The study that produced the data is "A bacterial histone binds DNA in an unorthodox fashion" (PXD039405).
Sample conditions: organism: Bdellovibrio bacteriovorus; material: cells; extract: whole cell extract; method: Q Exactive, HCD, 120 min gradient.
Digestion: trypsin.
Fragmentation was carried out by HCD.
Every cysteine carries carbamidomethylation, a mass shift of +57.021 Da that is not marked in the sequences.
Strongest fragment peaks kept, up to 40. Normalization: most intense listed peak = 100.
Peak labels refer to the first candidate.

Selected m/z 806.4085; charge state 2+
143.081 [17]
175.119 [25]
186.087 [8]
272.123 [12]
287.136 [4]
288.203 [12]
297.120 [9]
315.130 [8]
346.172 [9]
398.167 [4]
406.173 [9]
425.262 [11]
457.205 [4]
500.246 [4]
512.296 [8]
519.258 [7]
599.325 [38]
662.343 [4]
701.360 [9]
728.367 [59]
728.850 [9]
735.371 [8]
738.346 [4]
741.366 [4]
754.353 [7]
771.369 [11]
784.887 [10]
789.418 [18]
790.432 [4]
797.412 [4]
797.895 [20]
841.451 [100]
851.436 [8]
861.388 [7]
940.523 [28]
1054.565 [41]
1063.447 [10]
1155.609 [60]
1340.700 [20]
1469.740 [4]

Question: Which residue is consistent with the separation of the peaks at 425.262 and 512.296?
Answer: With a residue mass of 87.032, serine (S) matches the gap of 87.034.

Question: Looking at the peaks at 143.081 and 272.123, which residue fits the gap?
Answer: Here the gap is 129.042, a match for glutamate (E) with its residue mass of 129.043.

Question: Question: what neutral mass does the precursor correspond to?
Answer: Applying (m/z − 1.00728) × 2 yields 1610.802 Da.

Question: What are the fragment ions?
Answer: 143.081 is b2, 175.119 is y1, 186.087 is internal GQ, 272.123 is b3, 287.136 is internal GQT, 288.203 is y2, 297.120 is internal EGQ-18, 315.130 is internal EGQ, 425.262 is y3, 457.205 is b5, 512.296 is y4, 599.325 is y5, 662.343 is y12-17^2+, 728.367 is y6, 735.371 is y13^2+, 771.369 is b8, 797.412 is prec-18^2+, 797.895 is prec-17^2+, 841.451 is y7, 940.523 is y8, 1054.565 is y9, 1155.609 is y10, 1340.700 is y12, 1469.740 is y13

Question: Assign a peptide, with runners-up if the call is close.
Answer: {"AAEGQTNVIESSHLR": 0.99}